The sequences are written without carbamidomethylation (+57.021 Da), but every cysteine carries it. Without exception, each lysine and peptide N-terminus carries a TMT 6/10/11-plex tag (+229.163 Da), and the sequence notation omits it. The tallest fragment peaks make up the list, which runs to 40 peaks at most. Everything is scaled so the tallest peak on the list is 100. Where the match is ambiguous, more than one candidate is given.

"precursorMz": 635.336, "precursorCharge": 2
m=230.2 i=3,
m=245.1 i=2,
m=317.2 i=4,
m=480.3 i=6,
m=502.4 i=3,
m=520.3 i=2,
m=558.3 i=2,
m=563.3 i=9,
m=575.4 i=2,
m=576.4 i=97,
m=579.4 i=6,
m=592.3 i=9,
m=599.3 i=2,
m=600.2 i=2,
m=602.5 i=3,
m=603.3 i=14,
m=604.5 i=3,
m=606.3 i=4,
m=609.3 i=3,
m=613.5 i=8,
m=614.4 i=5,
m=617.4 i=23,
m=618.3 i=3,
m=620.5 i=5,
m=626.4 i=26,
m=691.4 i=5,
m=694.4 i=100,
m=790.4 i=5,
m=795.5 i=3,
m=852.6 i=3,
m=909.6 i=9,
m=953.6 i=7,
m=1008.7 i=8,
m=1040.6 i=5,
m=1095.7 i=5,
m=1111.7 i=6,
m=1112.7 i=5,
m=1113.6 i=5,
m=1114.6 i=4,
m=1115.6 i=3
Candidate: SYVDTGGVSR (0.99)
Mods: only the fixed ones; Molecular formula: C51[13C]4H89N14[15N]O19; Monoisotopic mass: 1268.6564 Da; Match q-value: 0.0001; Protein match: Formin-like protein 1 (FMNL1, O95466); Order not shown by the fragments: none
Identified fragments: 245.1 y2-NH3 | 317.2 b1 | 480.3 b2 | 558.3 y6-H2O | 576.4 y6 | 579.4 b3 | 626.4 prec-H2O 2+ | 691.4 y7 | 694.4 b4 | 790.4 y8 | 795.5 b5 | 852.6 b6 | 909.6 b7 | 953.6 y9 | 1008.7 b8 | 1095.7 b9

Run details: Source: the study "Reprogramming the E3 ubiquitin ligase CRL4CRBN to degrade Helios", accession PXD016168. Taxonomy: Homo sapiens. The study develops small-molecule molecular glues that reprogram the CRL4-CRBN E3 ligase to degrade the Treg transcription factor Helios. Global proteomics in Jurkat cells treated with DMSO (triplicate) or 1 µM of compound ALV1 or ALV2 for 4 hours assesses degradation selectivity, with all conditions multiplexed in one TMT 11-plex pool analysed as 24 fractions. Experimental condition: run type: fraction series; strain: Jurkat; material: cells; health: T-cell acute lymphoblastic leukemia cell line; time: 4 hours; tmt channels: vehicle (DMSO) x3, ALV1 1 µM, ALV2 1 µM; fraction: 19. Protease used: trypsin. Acquisition: CID on Orbitrap Fusion Lumos. Fragment masses are of low resolution, good to about 0.5 m/z.